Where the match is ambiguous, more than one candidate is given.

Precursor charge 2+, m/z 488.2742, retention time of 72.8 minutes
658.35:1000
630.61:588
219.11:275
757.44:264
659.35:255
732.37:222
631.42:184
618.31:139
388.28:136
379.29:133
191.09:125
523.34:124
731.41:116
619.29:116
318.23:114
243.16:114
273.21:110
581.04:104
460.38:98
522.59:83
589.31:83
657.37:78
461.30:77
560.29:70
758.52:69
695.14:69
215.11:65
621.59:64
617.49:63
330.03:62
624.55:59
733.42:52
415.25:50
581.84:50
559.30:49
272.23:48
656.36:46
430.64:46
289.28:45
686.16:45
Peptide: FAVPTYAAK[Label:13C(6)15N(2)] (prob. 98%)
Formula: C41[13C]6H70N8[15N]2O12 | Mass error: +2.2 ppm | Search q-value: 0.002 | Source protein: Disintegrin and metalloproteinase domain-containing protein 9 (ADAM9, Q13443) | Observed mass: 974.534 Da
Explained peaks: a2 191.09, b2 219.11, b3 318.23, y7++ 379.29, b4 415.25, y4 460.38, y6 658.35, y6 isotope 659.35, b7-H2O 732.37, b7-H2O isotope 733.42, y7 757.44, y7 isotope 758.52

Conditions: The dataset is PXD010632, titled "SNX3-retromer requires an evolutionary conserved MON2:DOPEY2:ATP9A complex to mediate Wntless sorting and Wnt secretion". This one is from Homo sapiens. Experimental condition: strain: RPE-1; material: cell lysate; extract: GFP nanotrap immunoprecipitation; silac channels: GFP (light), GFP-SNX3 (medium), GFP-SNX12 (heavy). Proteins were proteolysed with trypsin. Tandem mass spectra were obtained on LTQ Orbitrap Velos by means of CID fragmentation. The fragment scans are low resolution (about ±0.5 m/z).